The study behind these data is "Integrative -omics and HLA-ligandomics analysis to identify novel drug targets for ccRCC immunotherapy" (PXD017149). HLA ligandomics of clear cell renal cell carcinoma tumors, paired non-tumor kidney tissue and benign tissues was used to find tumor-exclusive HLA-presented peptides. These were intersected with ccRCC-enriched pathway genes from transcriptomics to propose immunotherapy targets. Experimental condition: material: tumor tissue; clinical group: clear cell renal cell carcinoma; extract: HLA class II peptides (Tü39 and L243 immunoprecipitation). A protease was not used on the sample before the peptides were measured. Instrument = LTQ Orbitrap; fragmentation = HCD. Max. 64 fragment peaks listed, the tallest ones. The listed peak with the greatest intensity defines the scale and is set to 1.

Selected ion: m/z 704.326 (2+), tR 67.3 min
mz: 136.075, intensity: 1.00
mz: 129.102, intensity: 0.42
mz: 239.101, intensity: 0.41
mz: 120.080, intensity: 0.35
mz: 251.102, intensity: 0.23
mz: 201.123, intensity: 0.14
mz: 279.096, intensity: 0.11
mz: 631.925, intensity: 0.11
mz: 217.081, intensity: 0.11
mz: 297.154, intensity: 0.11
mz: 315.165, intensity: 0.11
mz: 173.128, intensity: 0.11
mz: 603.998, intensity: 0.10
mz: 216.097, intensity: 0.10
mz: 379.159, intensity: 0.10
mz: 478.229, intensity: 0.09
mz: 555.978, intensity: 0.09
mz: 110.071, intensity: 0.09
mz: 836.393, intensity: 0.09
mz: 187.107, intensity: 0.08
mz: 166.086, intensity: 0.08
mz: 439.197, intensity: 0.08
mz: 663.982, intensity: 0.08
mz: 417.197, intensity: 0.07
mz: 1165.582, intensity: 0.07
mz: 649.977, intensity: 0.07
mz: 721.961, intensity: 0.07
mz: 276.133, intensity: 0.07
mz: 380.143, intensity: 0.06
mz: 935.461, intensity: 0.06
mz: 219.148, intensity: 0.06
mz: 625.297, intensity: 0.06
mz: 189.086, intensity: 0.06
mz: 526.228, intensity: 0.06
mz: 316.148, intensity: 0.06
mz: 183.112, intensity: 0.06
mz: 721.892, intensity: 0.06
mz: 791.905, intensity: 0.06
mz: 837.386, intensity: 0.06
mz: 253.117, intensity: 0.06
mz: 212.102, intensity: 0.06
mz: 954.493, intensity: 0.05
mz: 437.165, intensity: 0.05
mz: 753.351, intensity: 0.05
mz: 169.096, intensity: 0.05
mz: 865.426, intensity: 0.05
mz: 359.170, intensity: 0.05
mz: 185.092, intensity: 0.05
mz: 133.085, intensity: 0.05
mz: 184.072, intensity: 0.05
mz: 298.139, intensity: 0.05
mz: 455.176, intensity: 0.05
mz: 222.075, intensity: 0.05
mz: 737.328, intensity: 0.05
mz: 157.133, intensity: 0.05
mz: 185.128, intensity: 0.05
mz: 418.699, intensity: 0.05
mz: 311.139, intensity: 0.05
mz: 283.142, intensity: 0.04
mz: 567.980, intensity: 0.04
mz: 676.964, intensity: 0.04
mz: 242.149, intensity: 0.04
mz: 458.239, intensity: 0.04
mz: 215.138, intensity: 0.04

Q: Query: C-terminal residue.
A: Glycine, written G.

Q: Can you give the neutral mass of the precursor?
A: The expression (m/z − 1.00728) × 2 evaluates to 1406.637 Da.

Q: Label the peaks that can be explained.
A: 239.101: y2; 455.176: y4; 187.107: b2; 315.165: b3; 478.229: b4; 625.297: b5; 753.351: b6; 437.165: y4-H2O; 169.096: b2-H2O; 297.154: b3-H2O; 298.139: b3-NH3; 836.393: b7-H2O; 837.386: b7-NH3; 935.461: b8-H2O; 173.128: internal-TV-CO; 183.112: internal-TV-H2O; 189.086: internal-TD-CO; 201.123: internal-TV; 216.097: internal-SQ; 217.081: internal-TD; 251.102: internal-DY-CO; 276.133: internal-FQ; 279.096: internal-DY; 283.142: internal-YF-CO; 311.139: internal-YF; 316.148: internal-VTD; 379.159: internal-SQY; 380.143: internal-TDY; 417.197: internal-TVTD; 439.197: internal-QYF; 526.228: internal-SQYF; 120.080: imm F; 136.075: imm Y

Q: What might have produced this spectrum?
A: VSQYFQTVTDYG
Match probability: 99%
Runners-up: none found

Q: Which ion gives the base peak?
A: The peak at m/z 136.075 is imm Y: the immonium ion of tyrosine.

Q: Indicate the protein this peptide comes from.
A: Apolipoprotein A-II (APOA2, P02652), residues 34 to 45.

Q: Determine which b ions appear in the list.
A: b2, b3, b4, b5 and b6.

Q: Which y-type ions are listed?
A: y2 and y4.